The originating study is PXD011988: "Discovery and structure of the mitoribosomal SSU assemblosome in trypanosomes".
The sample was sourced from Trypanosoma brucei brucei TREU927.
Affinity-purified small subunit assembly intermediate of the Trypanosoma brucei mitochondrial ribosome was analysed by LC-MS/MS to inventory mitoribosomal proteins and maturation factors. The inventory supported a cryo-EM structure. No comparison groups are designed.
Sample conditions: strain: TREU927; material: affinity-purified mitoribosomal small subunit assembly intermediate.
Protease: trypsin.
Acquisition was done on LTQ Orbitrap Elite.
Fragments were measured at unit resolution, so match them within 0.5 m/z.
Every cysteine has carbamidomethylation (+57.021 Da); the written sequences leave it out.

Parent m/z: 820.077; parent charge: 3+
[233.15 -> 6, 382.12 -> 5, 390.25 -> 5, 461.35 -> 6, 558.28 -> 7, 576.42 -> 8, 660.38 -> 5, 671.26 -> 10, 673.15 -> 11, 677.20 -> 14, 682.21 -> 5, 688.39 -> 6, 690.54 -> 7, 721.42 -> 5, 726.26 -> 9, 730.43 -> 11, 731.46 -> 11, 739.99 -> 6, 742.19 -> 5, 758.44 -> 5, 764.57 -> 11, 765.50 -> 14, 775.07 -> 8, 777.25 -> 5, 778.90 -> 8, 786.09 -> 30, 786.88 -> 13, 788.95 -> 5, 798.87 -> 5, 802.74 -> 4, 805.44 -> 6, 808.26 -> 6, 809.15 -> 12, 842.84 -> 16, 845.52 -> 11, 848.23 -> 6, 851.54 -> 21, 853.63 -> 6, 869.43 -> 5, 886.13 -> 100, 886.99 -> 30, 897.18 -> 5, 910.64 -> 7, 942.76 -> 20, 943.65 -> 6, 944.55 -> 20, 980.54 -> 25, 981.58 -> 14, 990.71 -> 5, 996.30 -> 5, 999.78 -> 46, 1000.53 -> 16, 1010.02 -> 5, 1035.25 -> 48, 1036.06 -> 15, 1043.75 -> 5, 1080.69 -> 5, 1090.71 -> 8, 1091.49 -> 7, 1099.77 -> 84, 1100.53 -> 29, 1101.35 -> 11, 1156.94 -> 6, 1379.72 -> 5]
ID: FLEANLSLPEGWVESSTTSLQK with a sodium ion in place of a proton (+21.982 Da) (unlocalised) - 90%
Source protein: Uncharacterized protein (Tb04.5E12.590, Q580C5); Taxon: Trypanosoma brucei
Marked peaks: 233.15 is a2; 390.25 is b3; 461.35 is b4; 576.42 is y5; 671.26 is b6-NH3; 677.20 is y6; 688.39 is b6; 690.54 is b12++; 739.99 is b13++; 758.44 is b7-NH3; 764.57 is y7; 786.09 is y14++; 842.84 is y15++; 848.23 is b15++; 851.54 is y8; 886.13 is y16++; 942.76 is y17++; 980.54 is y9; 981.58 is y9 iso1; 990.71 is y18-H2O++; 999.78 is y18++; 1035.25 is y19++; 1090.71 is y20-H2O++; 1099.77 is y20++; 1379.72 is b12